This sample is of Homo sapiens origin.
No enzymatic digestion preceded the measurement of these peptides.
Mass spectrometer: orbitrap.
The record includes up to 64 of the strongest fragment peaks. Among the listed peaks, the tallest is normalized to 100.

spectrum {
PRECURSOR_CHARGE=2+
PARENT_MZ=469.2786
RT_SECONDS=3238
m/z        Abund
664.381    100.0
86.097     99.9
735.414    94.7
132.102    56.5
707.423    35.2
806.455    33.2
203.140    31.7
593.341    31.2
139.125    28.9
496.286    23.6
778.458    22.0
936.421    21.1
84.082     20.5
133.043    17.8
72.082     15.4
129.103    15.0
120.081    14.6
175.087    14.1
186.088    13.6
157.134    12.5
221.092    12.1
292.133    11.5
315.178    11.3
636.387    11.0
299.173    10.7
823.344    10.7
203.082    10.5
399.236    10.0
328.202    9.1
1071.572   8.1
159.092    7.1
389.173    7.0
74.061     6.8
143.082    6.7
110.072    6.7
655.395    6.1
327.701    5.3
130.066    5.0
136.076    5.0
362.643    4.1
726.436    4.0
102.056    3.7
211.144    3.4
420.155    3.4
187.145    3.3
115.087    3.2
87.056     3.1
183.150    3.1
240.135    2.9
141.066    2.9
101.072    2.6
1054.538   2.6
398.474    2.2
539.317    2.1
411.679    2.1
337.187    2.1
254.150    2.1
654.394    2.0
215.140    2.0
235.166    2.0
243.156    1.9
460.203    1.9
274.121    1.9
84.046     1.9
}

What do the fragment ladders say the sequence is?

Precursor record: m/z 469.2786 | charge 2+ | neutral mass 936.543 Da.

y ions, from the C-terminus, starting at water plus a proton (19.018):
y1 132.102: +113.084 = L/I
y2 203.140: +71.038 = A
y ion 539.317: +336.177 = a gap (residues unknown)
From: last y ion; to: whole peptide (MH+); difference: 398.23 = a gap (residues unknown)

For the b series, read from the N-terminus and start from a proton (1.007):
b ion 399.236: +398.229 = a gap (residues unknown)
b ion 496.286: +97.050 = P
b ion 593.341: +97.055 = P
b ion 664.381: +71.040 = A
b ion 735.414: +71.033 = A
b ion 806.455: +71.041 = A
From: last b ion; to: whole peptide (MH+ - H2O); difference: 113.08 = L/I

Reading, N- to C-terminus: <gap 398.229>PPAAAL (unresolved stretches are given as masses). Any L could be I.

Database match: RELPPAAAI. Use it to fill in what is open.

398.229 = REL (calculated 398.228)
Calculated mass 936.539 Da; observed 936.543 Da.

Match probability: 0.99
Annotation: immonium E-H2O = 84.046; immonium L/I = 86.097; immonium E = 102.056; internal AA-CO = 115.087; y1 = 132.102; internal AA = 143.082; internal LP-CO = 183.150; y2 = 203.140; internal LP = 211.144; b4-NH3^2+ = 240.135; internal PPAA = 337.187; b3 = 399.236; b4 = 496.286; y6 = 539.317; b5 = 593.341; a6 = 636.387; b6 = 664.381; a7 = 707.423; b7 = 735.414; a8 = 778.458; b8 = 806.455